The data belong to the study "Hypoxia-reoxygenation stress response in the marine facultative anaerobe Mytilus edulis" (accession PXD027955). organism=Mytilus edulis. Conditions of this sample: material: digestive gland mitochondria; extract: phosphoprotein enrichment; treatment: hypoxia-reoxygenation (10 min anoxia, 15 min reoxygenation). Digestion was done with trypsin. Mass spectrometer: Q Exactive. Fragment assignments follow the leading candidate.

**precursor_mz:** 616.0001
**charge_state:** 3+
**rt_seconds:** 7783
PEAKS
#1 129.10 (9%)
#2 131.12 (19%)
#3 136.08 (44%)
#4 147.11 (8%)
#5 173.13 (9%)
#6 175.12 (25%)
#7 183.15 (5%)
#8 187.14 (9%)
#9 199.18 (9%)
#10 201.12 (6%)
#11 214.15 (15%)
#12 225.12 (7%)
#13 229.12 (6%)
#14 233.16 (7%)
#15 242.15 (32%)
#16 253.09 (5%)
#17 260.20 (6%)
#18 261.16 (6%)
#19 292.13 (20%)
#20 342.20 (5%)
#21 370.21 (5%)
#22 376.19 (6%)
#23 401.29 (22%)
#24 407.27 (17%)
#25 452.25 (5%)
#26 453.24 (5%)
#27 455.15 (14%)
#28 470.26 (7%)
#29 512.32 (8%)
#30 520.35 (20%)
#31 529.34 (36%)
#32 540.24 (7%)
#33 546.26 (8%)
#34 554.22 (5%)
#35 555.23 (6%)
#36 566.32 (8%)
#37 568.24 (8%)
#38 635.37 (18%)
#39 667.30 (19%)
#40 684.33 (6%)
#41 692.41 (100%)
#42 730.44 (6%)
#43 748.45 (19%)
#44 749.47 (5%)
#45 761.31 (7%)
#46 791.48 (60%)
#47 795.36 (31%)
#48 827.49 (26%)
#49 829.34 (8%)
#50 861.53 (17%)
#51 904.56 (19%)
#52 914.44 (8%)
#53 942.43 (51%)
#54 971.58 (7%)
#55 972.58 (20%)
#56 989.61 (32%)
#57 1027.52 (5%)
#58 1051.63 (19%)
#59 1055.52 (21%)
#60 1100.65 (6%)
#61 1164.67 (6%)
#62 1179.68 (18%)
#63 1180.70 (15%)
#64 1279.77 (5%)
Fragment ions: 136.08 = imm. Y, 173.13 = a2, 175.12 = y1, 201.12 = b2, 233.16 = int(FL-CO), 253.09 = int(DH), 261.16 = int(FL), 292.13 = int(YQ), 401.29 = y3, 455.15 = int(SDDH), 512.32 = y4-NH3, 529.34 = y4, 540.24 = a5, 568.24 = b5, 667.30 = b6, 692.41 = y5, 791.48 = y6, 795.36 = b7, 904.56 = y7, 914.44 = a8, 942.43 = b8, 1027.52 = a9, 1051.63 = y8, 1055.52 = b9, 1179.68 = y9
Ranked matches:
- LSDDHVQFLVYQILR, 99%
Theoretical neutral mass: 1844.9785 Da; Precursor mass error: -0.0 ppm; Backbone bonds with an ion: 10 of 14; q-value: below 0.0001; Protein match: mitogen-activated protein kinase (MEDL_46140, A0A8S3TJ04); Position in protein: 123-137; Taxon: Mytilus edulis; Precursor neutral mass: 1844.978 Da
Probable second peptide in the scan: LQQLLDIFIK, charge 2, m/z 615.88; its peaks: 147.11 = y1, 242.15 = b2, 260.20 = y2, 370.21 = b3, 407.27 = y3, 520.35 = y4, 635.37 = y5, 748.45 = y6, 989.61 = y8